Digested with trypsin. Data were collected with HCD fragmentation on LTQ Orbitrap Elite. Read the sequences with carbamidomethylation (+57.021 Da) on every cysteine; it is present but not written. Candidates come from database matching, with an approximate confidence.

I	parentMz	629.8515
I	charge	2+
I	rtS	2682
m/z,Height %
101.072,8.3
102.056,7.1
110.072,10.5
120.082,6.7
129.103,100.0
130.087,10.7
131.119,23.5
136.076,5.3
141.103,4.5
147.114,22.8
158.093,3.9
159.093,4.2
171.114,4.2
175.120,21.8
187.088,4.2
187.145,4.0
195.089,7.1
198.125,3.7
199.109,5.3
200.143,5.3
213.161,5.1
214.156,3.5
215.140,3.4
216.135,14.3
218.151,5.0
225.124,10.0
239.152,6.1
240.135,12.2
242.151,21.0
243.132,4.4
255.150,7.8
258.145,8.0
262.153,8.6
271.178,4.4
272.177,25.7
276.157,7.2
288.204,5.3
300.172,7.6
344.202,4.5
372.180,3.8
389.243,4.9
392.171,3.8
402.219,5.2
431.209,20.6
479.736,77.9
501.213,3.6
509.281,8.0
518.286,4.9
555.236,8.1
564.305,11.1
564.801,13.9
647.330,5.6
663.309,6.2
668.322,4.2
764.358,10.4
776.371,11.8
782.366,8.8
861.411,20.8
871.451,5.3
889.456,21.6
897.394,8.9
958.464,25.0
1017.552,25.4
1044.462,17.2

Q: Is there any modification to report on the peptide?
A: No, there is none to report.

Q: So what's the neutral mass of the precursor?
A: 1257.688 Da. Working: subtract the proton mass 1.00728 from the m/z, then multiply by 2.

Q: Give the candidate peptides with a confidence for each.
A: IQKLEEELEK
Confidence: 99%

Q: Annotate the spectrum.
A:
- 101.072: Imm-Q
- 102.056: Imm-E
- 129.103: y1-H2O
- 130.087: y1-NH3
- 147.114: y1
- 214.156: a2
- 225.124: b2-NH3
- 242.151: b2
- 258.145: y2-H2O
- 276.157: y2
- 372.180: int(LEE)
- 389.243: y3
- 509.281: y8²⁺
- 518.286: y4
- 564.305: y9-H2O²⁺
- 564.801: y9-NH3²⁺
- 647.330: y5
- 776.371: y6
- 871.451: y7-H2O
- 889.456: y7
- 1017.552: y8

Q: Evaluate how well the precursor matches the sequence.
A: Theoretical m/z = 629.8481, thus error = +5.4 ppm.

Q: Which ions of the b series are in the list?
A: b2.